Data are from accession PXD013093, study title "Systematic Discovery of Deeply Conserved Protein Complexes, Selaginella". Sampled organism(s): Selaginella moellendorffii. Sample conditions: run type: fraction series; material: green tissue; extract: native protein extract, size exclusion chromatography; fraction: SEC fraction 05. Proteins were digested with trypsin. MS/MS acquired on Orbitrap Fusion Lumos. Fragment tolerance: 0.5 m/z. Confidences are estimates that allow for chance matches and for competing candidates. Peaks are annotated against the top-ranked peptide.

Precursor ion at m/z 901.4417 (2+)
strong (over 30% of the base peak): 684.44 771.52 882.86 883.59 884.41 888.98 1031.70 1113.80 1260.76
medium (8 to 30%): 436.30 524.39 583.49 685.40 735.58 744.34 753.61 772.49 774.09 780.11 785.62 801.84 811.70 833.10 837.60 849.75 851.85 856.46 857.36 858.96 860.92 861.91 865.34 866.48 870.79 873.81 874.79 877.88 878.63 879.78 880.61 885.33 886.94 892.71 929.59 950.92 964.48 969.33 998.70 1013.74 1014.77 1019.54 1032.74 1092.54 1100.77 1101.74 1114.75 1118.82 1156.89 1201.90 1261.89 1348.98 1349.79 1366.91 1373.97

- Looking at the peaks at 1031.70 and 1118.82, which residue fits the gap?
  For a gap of 87.12, the match is serine (S), with residue mass 87.03.

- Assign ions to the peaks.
  y_3 436.30 | y_4 583.49 | y_5 684.44 | y_5 13C 685.40 | y_6 771.52 | y_6 13C 772.49 | prec-H2O 2+ 892.71 | y_8 998.70 | b_9-H2O 1013.74 | b_9-NH3 1014.77 | b_9 1031.70 | b_9 13C 1032.74 | b_10-H2O 1100.77 | y_9 1113.80 | y_9 13C 1114.75 | b_10 1118.82 | b_11-H2O 1201.90 | y_10 1260.76 | y_10 13C 1261.89 | b_12-H2O 1348.98 | b_12-H2O 13C 1349.79 | b_12 1366.91 | y_11 1373.97

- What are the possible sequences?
  - DVLTLFDNISTFNM[+15.9949]R | 99%

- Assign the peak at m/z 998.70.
  That peak, m/z 998.70, is y_8: the last 8 residues (NISTFNMR), charge 1+.

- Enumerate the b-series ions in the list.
  b9, b10 and b12.

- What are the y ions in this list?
  y3, y4, y5, y6, y8, y9, y10 and y11.

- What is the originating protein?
  Peroxin/Ferlin domain-containing protein (SELMODRAFT_447723, D8T1T1), residues 258 to 272; number of other genes with the same peptide: 1.